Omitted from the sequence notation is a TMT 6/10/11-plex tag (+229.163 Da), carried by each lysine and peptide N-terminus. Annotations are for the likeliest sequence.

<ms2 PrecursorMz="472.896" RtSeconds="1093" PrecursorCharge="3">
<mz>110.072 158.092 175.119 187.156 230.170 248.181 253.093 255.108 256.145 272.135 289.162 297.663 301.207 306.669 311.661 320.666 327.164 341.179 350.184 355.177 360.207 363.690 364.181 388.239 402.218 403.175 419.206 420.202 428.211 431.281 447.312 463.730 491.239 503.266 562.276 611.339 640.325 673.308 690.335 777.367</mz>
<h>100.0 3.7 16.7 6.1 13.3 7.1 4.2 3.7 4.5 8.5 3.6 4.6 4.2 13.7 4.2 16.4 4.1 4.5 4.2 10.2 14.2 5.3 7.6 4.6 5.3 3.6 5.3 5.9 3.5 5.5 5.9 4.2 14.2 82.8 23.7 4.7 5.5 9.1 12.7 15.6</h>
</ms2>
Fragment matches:
110.072	H immonium
158.092	y1-NH3
175.119	y1
230.170	tag ion
253.093	DH internal
272.135	y2-NH3
289.162	y2
301.207	b1
311.661	b4-H2O++
320.666	b4++
355.177	b5-H2O++
364.181	b5++
388.239	b2
403.175	y3-NH3
419.206	b6-H2O++
420.202	y3
428.211	b6++
463.730	b7++
491.239	y4
503.266	b3
562.276	y5
640.325	b4
673.308	y6-NH3
690.335	y6
777.367	y7
Top hit: ASDHSQAAMNR
Probability: 0.99
Mods: only the fixed ones | Chemical formula: C53[13C]4H94N19[15N]O20S | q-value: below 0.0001 | Observed mass: 1415.666 Da | Stretches of unproven order: none

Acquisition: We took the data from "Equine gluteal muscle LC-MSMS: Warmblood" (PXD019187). Derived from Equus caballus. Sample details: strain: Warmblood; material: gluteus medius muscle; mixed groups: myofibrillar myopathy and control horses in one TMT10 set; extract: RIPA buffer protein extract, tryptic peptides. Protein cleavage by trypsin. The peptides were measured on Q Exactive HF.